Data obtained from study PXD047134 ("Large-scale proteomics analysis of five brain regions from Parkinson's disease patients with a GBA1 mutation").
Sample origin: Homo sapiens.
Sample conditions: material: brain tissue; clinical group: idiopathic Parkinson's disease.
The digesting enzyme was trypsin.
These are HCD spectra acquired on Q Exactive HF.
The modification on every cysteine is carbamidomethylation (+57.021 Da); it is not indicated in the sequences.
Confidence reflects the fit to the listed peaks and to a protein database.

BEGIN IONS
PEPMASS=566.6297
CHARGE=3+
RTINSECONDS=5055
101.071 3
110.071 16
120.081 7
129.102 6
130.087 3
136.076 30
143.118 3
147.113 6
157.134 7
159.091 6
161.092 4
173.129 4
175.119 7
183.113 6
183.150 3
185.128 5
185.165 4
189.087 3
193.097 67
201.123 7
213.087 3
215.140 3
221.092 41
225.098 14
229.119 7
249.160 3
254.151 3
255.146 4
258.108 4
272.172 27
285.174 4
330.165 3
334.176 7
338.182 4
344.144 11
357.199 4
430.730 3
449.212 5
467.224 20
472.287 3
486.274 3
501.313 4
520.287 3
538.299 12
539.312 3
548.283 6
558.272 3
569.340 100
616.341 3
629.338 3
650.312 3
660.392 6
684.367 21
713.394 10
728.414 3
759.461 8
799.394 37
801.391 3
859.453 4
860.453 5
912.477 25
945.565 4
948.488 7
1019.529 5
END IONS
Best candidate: VLETEAVDQPDVVQR
Confidence: 90%
Mods: none
Calculated mass: 1696.8632 Da
Error: +2.4 ppm
Matched intensity: 5%
Protein match: Brefeldin A-inhibited guanine nucleotide-exchange protein 3 (ARFGEF3, Q5TH69)
Location: 551-565
Neutral mass: 1696.867 Da
Stretches of unproven order: V1-Q9, V12-Q14
Peak identities: 713.394 -> y6 | 175.119 -> y1 | 185.165 -> a2 | 357.199 -> y6^2+ | 501.313 -> y4 | 616.341 -> y5 | 101.071 -> imm(Q)
Probably mixed in: GYLDDPTVPR, charge 2, m/z 566.79; its peaks: 221.092 -> b2 | 272.172 -> y2 | 334.176 -> b3 | 472.287 -> y4 | 569.340 -> y5 | 684.367 -> y6 | 799.394 -> y7 | 912.477 -> y8